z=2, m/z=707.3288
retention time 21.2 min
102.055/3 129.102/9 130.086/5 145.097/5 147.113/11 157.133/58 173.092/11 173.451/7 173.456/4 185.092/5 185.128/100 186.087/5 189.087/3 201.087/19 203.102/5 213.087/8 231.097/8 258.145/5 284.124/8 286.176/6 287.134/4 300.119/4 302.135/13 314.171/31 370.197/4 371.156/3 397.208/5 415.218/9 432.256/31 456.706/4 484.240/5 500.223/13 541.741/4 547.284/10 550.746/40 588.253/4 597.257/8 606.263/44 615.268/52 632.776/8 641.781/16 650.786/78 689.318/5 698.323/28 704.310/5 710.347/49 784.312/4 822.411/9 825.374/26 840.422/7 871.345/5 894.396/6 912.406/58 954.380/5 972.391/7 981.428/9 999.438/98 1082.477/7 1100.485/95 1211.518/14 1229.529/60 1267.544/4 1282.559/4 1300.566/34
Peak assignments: 102.06 immonium E; 129.10 y1-H2O; 130.09 y1-NH3; 147.11 y1; 157.13 a2; 173.09 internal-AE-CO; 185.13 b2; 189.09 internal-TS; 201.09 internal-AE; 203.10 internal-ET-CO; 213.09 internal-ET-H2O; 231.10 internal-ET; 258.15 y2-H2O; 284.12 internal-AET-H2O; 286.18 a3; 302.14 internal-AET; 314.17 b3; 397.21 b4-H2O; 415.22 b4; 432.26 y3; 456.71 y7++; 484.24 b5-H2O; 500.22 y8++; 541.74 y9-H2O++; 547.28 y4; 550.75 y9++; 606.26 y10-H2O++; 615.27 y10++; 641.78 y11-H2O++; 650.79 y11++; 698.32 p-H2O++; 704.31 b7; 710.35 y5; 825.37 y6; 894.40 y7-H2O; 912.41 y7; 981.43 y8-H2O; 999.44 y8; 1082.48 y9-H2O; 1100.49 y9; 1211.52 y10-H2O; 1229.53 y10; 1267.54 b11; 1282.56 y11-H2O; 1300.57 y11
Top candidate: IAETSSDYDREK, almost certain, 99%
Calculated monoisotopic mass: 1412.6420 Da; Share of listed intensity explained: 92%; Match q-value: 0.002; Order not fixed by the main ion series: R10-E11

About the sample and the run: The study's record names Sulfurospirillum multivorans and Sulfurospirillum cavolei NBRC 109482. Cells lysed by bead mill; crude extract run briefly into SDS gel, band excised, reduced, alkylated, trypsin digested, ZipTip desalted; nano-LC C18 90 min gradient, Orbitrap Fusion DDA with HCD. The enzyme used for digestion was trypsin. Fragmentation by HCD; spectra measured on Orbitrap Fusion.